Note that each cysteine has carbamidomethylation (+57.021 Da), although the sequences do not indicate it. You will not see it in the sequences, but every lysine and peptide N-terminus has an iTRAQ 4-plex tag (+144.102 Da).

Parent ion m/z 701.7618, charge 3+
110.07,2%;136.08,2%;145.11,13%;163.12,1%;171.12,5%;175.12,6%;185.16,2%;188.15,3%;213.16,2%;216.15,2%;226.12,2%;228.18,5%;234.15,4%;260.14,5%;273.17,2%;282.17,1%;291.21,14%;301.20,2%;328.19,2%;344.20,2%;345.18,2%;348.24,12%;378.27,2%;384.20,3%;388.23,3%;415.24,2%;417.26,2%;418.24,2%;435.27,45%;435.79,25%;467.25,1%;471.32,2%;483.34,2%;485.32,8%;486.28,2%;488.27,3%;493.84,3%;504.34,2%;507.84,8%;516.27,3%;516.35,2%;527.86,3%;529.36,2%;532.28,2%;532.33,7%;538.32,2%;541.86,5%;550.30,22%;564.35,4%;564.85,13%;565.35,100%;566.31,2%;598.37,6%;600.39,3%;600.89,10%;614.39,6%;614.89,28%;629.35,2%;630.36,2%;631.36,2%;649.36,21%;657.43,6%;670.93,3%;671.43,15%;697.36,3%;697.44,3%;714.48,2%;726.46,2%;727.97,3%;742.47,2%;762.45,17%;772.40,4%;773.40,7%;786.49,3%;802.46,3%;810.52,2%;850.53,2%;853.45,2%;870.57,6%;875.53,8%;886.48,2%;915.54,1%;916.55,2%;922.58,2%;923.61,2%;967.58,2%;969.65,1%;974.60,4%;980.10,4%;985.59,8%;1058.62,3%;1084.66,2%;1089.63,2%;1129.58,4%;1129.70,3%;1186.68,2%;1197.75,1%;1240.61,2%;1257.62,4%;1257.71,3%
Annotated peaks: 291.21 = y1; 348.24 = y2; 435.27 = y3; 550.30 = y4; 649.36 = y5; 762.45 = y6; 875.53 = y7; 974.60 = y8; 1089.63 = y9; 786.49 = y12++; 922.58 = y13++; 260.14 = b1; 532.33 = b2; 742.47 = b4; 507.84 = b5++; 1129.70 = b6; 565.35 = b6++; 614.89 = b7++; 671.43 = b8++; 727.97 = b9++; 417.26 = y3-H2O; 418.24 = y3-NH3; 532.28 = y4-H2O; 631.36 = y5-H2O; 504.34 = a2; 714.48 = a4; 185.16 = int(VI-CO); 213.16 = int(VI); 328.19 = int(DVI); 388.23 = int(KD); 483.34 = int(KPL); 598.37 = int(PLKD); 600.39 = int(LKDV); 697.44 = int(PLKDV); 810.52 = int(PLKDVI); 145.11 = tag ion
Best match: DKPLKDVIIVDSGK, 90%
Modifications: only the fixed ones
Monoisotopic mass: 2102.2798 Da
Intensity explained: 62%
Bond coverage: 12 of 13
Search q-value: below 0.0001
Source protein: Peptidyl-prolyl cis-trans isomerase B (Ppib, P24369)
Location: 191-204
Organism: Mus musculus
Precursor neutral mass: 2102.264 Da
Order not fixed by the main ion series: P3-L4

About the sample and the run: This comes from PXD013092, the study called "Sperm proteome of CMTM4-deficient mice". Derived from Mus musculus. Sample conditions: material: sperm; itraq mix: Cmtm4 knockout and wild type. Digested with trypsin. Data were collected on Q Exactive.